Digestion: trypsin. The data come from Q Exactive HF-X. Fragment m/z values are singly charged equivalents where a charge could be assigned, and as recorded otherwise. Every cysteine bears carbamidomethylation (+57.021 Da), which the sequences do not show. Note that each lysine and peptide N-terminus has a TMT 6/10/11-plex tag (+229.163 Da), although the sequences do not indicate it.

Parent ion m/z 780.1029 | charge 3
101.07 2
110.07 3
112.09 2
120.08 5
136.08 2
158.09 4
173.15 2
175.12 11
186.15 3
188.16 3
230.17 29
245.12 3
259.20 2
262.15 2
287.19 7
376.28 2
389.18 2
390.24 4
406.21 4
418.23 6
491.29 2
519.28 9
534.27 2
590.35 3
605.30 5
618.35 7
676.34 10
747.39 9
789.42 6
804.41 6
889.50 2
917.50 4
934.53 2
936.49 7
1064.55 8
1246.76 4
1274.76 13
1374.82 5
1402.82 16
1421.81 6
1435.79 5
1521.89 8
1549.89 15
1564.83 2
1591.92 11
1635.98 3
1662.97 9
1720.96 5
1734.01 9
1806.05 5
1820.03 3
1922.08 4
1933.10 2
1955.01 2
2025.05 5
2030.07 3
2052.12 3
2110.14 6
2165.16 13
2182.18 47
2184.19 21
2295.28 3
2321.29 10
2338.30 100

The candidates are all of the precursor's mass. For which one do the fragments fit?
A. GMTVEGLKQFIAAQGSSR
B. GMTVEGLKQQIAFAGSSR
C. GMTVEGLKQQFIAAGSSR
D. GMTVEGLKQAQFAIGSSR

Candidate A, GMTVEGLKQFIAAQGSSR. b and y ions that find a matching peak: 27 for A, 20 for B, 20 for C and 20 for D.

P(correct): 0.99
Peak annotations: precursor = 2338.30 | cleaved tag = 230.17 | b9 = 1402.82 | b10 = 1549.89 | b8 = 1274.76 | y1 = 175.12 | y13 = 1591.92 | y7 = 676.34 | b3 = 519.28 | b5 = 747.39 | b11 = 1662.97 | b12 = 1734.01 | y10 = 1064.55 | a10 = 1521.89 | b4 = 618.35 | y9 = 936.49 | b1 = 287.19 | y8 = 789.42 | b2 = 418.23 | y11 = 1421.81 | b6 = 804.41 | y6 = 605.30 | a9 = 1374.82 | imm(F) = 120.08 | y14 = 1720.96 | y4 = 406.21 | a2 = 390.24 | a8 = 1246.76 | y1-NH3 = 158.09 | b7 = 917.50 | y2-NH3 = 245.12 | y15 = 1820.03 | y17 = 2052.12 | a4 = 590.35 | imm(R-NH3) = 112.09 | a3 = 491.29 | imm(Q) = 101.07 | y5 = 534.27 | y2 = 262.15 | y4-NH3 = 389.18 | a7 = 889.50 | b14 = 1933.10 | a1 = 259.20